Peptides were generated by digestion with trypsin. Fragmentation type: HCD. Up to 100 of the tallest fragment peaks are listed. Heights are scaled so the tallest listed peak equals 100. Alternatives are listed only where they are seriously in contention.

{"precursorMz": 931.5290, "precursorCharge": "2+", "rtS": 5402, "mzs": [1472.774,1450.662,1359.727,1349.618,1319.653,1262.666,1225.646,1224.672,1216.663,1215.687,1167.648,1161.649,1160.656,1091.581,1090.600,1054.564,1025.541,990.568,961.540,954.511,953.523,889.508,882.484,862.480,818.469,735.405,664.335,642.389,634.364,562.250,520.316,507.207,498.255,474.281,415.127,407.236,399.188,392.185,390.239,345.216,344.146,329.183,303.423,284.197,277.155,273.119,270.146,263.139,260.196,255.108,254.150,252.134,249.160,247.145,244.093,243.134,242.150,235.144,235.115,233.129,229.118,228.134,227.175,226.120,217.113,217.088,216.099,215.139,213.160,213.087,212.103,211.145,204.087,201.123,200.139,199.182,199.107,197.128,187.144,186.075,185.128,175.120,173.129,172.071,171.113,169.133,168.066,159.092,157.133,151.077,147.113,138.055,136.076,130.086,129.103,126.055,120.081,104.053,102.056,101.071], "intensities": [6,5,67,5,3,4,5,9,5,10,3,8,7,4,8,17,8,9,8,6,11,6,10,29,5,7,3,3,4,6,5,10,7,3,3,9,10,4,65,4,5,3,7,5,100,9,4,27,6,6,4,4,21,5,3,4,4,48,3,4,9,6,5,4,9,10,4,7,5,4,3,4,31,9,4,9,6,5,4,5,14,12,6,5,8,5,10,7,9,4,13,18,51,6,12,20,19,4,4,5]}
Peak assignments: 175.12 y1+, 862.48 y7+, 961.54 y8+, 1090.60 y9+, 1262.67 y11+, 1359.73 y12+, 277.16 b2+, 390.24 b3+, 249.16 a2+, 252.13 int PTA-H2O, 270.15 int PTA, 329.18 int TNI, 399.19 int PTAE, 498.26 int PTAEV, 102.06 imm E, 136.08 imm Y
First choice: LYLIPTAEVPVTNIYR
Est. probability: 0.99
Modifications: none
Mass error: +4.6 ppm
Explained intensity: 38%
Termini: one end was not made by the enzyme
Order not fixed by the main ion series: L1-Y2, T6-A7, P10-Y15